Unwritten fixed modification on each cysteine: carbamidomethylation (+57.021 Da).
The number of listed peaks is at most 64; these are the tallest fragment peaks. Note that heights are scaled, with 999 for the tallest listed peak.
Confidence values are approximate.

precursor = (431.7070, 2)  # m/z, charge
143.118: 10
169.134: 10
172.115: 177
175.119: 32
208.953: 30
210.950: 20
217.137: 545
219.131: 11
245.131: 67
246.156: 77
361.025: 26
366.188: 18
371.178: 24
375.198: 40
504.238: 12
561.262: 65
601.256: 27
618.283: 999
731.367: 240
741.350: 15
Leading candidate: MLGGEEAR - 99%
Modified residues: none; Mass error: -2.3 ppm; Matched intensity: 87%; Bond coverage: 7 of 7; Precursor neutral mass: 861.399 Da
Peak identities:
175.119: y(1)
217.137: a(2)
245.131: b(2)
246.156: y(2)
366.188: y(7)++
375.198: y(3)
504.238: y(4)
561.262: y(5)
601.256: y(6)-NH3
618.283: y(6)
731.367: y(7)

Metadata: Sample species: Homo sapiens. Proteins were subjected to digestion with trypsin. Ions fragmented via HCD.